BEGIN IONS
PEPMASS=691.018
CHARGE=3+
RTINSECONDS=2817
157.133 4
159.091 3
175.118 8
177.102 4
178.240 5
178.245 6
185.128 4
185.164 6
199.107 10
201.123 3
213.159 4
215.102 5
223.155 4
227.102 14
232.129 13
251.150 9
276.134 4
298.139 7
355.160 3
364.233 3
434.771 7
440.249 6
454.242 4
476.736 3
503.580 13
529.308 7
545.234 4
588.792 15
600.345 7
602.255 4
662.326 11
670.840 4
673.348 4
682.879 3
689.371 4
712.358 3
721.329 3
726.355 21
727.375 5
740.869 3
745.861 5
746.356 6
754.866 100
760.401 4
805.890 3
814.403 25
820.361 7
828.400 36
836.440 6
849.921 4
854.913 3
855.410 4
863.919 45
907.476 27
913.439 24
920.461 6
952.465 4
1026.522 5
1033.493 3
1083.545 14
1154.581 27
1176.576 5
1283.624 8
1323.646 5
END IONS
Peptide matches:
  HLISTHFAPGDFQGFALVN (99%)
Molecular formula: C97H139N25O26 | Calculated mass: 2070.0323 Da | Matched intensity: 59% | Bond coverage: 12 of 18 | From protein: Basement membrane-specific heparan sulfate proteoglycan core protein (HSPG2, P98160) | Specificity: one end was not made by the enzyme | Order taken from the database: H1-L2, S4-H6, P9-D11, V18-N19
Peak annotations: 157.133 int AL-28, 185.128 int AL, 185.164 int LV-28, 201.123 int IS, 213.159 int LV, 215.102 y(2)-17, 223.155 a(2), 232.129 y(2), 251.150 b(2), 276.134 int FQ, 364.233 b(3), 454.242 b(8)^2, 545.234 int PGDFQ, 588.792 b(11)^2, 602.255 int PGDFQG, 662.326 b(12)^2, 689.371 b(6), 726.355 b(13)^2, 745.861 b(14)-18^2, 746.356 b(14)-17^2, 754.866 b(14)^2, 828.400 b(15)^2, 836.440 b(7), 854.913 b(16)-18^2, 855.410 b(16)-17^2, 863.919 b(16)^2, 907.476 b(8), 920.461 b(17)^2, 1176.576 b(11), 1323.646 b(12)

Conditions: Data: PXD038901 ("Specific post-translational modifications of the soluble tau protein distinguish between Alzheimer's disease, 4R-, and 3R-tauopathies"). Organism of origin: Homo sapiens. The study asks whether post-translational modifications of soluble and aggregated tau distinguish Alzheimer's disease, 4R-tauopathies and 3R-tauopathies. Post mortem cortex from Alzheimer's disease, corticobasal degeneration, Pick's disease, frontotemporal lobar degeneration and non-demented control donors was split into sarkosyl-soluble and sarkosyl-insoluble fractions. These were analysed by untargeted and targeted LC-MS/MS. The peptides come from proteins digested with trypsin. MS2 spectra: HCD, acquired on Orbitrap Fusion Lumos.